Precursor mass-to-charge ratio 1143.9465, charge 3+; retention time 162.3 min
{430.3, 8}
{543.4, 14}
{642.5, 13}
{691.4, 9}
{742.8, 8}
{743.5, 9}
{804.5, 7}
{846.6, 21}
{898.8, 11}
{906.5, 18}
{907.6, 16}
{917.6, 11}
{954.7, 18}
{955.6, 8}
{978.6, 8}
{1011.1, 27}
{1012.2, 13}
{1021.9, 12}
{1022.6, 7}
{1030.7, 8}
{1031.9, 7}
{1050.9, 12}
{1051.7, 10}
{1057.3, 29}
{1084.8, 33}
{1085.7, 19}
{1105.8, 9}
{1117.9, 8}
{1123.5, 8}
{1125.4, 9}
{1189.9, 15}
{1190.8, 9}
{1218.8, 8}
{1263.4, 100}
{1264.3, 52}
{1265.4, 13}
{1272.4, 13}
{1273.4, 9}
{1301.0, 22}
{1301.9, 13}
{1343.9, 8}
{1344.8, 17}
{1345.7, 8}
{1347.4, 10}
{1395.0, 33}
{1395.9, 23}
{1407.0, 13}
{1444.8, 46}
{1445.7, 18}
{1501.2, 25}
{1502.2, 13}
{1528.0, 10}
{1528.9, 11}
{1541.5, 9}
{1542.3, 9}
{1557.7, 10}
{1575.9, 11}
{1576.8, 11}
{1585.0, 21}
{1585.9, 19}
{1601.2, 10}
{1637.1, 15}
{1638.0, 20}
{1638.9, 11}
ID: [TMT6plex]-SIIVTSGPWVAFEQSNFRGEMFVLEK[TMT6plex] (prob. 0.90)
Modified residues: a TMT 6/10/11-plex tag on the N-terminus and a TMT 6/10/11-plex tag on K26
Elemental formula: C153[13C]8H247N35[15N]2O43S
Precursor error: -0.9 ppm
Backbone bonds with an ion: 11 of 25
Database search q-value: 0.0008
Protein match: Beta-crystallin B1 (CRYBB1, P07318)
Species: Bos taurus
Precursor neutral mass: 3428.818 Da
Fragment matches:
- b2, 430.3
- b3, 543.4
- b4, 642.5
- y10^2, 742.8
- b5, 743.5
- y6-NH3, 978.6
- b18^2, 1125.4
- y19-H2O^2, 1263.4
- y19^2, 1272.4
- y20^2, 1301.0
- y22^2, 1395.0
- b23^2, 1407.0
- y24^2, 1501.2
- b25^2, 1528.0
- y25^2, 1557.7

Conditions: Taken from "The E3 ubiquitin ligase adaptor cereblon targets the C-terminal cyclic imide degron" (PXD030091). Species in the dataset: Homo sapiens and Bos taurus. Experimental condition: material: eye lens; extract: tryptic peptides, high-pH reversed-phase fraction; fraction: 4. Digested with trypsin. For these measurements the instrument was Orbitrap Fusion Lumos and fragmentation was done by CID. MS2 resolution: low (0.5 m/z tolerance).